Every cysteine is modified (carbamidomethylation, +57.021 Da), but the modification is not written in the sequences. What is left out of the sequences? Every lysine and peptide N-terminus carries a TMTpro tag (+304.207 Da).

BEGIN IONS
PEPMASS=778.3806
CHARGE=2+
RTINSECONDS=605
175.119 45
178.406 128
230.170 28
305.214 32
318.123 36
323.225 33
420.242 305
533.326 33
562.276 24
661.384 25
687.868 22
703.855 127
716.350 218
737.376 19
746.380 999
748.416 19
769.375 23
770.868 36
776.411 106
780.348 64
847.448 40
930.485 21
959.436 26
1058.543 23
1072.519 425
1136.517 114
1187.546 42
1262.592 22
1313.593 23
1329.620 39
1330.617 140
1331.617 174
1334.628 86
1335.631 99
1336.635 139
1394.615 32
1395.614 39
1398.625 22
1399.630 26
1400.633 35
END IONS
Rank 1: N[+0.9840]LQDAM[+15.9949]QVCR 99%
Modified residues: deamidation on N1 and oxidation on M6 | Calculated mass: 1554.7455 Da | Precursor error: +0.7 ppm | Intensity explained: 66% | Bond coverage: 7 of 9 | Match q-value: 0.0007 | Source protein: T-complex protein 1 subunit gamma (CCT3, P49368) | Neutral mass: 1554.747 Da | Residues whose order the peaks leave open: Q7-C9
Peak annotations: 746.380 (precursor-CH4SO++) | 1072.519 (y9-CH4SO) | 420.242 (b1) | 716.350 (y6-CH4SO) | 1136.517 (y9) | 776.411 (b4) | 780.348 (y6) | 175.119 (y1) | 847.448 (b5) | 318.123 (y2-NH3) | 533.326 (b2) | 305.214 (whole tag) | 959.436 (y8-CH4SO) | 661.384 (b3) | 562.276 (y4) | 769.375 (precursor-H2O++) | 1058.543 (b7-CH4SO) | 930.485 (b6-CH4SO) | 748.416 (a4)

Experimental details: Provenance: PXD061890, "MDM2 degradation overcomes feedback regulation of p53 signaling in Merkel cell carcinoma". organism=Homo sapiens. enzyme=trypsin. Fragmentation was carried out by HCD, with Orbitrap Fusion Lumos as the instrument.